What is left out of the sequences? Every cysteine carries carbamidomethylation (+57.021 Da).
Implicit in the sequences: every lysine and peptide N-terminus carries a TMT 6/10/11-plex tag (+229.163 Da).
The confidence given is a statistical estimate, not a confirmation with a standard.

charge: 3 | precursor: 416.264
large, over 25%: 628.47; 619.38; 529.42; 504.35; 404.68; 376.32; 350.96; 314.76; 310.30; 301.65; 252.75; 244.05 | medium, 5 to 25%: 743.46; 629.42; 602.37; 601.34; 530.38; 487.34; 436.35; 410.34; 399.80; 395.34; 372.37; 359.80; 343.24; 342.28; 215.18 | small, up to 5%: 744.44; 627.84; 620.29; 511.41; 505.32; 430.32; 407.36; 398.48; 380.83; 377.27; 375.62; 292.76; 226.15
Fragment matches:
376.32 → y1 +K
504.35 → y2 +Q
252.75 → y2²⁺
619.38 → y3 +D
310.30 → y3²⁺
359.80 → y4²⁺ +V
430.32 → b2 +LS
529.42 → b3 +V
628.47 → b4 +V
314.76 → b4²⁺
743.46 → b5 +D
372.37 → b5²⁺
436.35 → b6²⁺ +Q
487.34 → y2-NH3
601.34 → y3-H2O
602.37 → y3-NH3
511.41 → b3-H2O
410.34 → parent-H2O³⁺
377.27 → y1+i
505.32 → y2+i
530.38 → b3+i
620.29 → y3+i
629.42 → b4+i
744.44 → b5+i
Candidates:
* LSVVDQK: 0.99
Modifications: only the fixed ones | Monoisotopic mass: 1245.7698 Da | Share of listed intensity explained: 71% | Bonds covered: 5 of 6 | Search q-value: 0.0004 | Species: Homo sapiens | Measured neutral mass: 1245.770 Da | Order not fixed by the main ion series: L1-S2

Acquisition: Species of origin: Homo sapiens. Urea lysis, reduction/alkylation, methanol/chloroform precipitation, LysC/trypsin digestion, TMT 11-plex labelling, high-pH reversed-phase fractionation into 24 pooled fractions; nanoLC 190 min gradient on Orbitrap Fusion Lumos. Recorded for this sample: run type: fraction series; strain: Jurkat; material: cells; health: T-cell acute lymphoblastic leukemia cell line; time: 4 hours; tmt channels: vehicle (DMSO) x3, ALV1 1 µM, ALV2 1 µM; fraction: 7. For digestion, trypsin was used. Mass spectrometer: Orbitrap Fusion Lumos. Fragmentation method: CID. Fragments were measured at unit resolution, so match them within 0.5 m/z.